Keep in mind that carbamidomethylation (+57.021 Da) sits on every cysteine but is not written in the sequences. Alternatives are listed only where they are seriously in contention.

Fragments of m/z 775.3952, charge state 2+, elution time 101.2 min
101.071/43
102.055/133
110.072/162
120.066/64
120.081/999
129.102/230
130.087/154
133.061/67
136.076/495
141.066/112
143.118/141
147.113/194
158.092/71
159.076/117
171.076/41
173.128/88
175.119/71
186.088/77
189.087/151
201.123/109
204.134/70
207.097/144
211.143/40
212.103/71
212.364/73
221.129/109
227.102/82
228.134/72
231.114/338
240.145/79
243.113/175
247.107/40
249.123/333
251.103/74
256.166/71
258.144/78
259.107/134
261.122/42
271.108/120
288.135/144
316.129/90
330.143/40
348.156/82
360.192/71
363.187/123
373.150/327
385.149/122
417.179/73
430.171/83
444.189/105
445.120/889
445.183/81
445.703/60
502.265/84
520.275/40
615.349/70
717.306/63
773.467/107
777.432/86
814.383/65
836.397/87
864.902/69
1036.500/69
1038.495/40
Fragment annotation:
| m/z | ion |
|---|---|
| 136.08 | Imm-Y |
| 189.09 | y2-H2O |
| 207.10 | y2 |
| 102.06 | y1-H2O |
| 502.27 | b5-H2O |
| 360.19 | b3-H2O |
| 615.35 | b6-H2O |
| 120.07 | y1 |
| 717.31 | y6 |
| 520.28 | b5 |
| 247.11 | b2-H2O |
Assignment: YTIAALLSPYSYST
Assignment confidence: fairly confident, 85%
Not ruled out: another sequence or form (doubtful, 15%)
Modifications: none
Theoretical neutral mass: 1548.7712 Da
Intensity explained: 15%
Cleavages seen: 4 of 13
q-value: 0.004
Precursor neutral mass: 1548.776 Da
Cleavage: one end was not made by the enzyme

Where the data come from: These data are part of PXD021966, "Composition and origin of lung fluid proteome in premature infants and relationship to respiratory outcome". Sample organism: Homo sapiens. Global proteomics of tracheal aspirate and plasma from intubated extremely premature infants with lung injury, to find the composition and origin of lung fluid proteins and candidate biomarkers of later respiratory outcome. This deposit contains tracheal aspirate and plasma runs from different infants. Sample conditions: material: blood plasma; clinical group: intubated premature infant with lung injury. The protease here was trypsin. MS2 spectra: HCD, acquired on Q Exactive.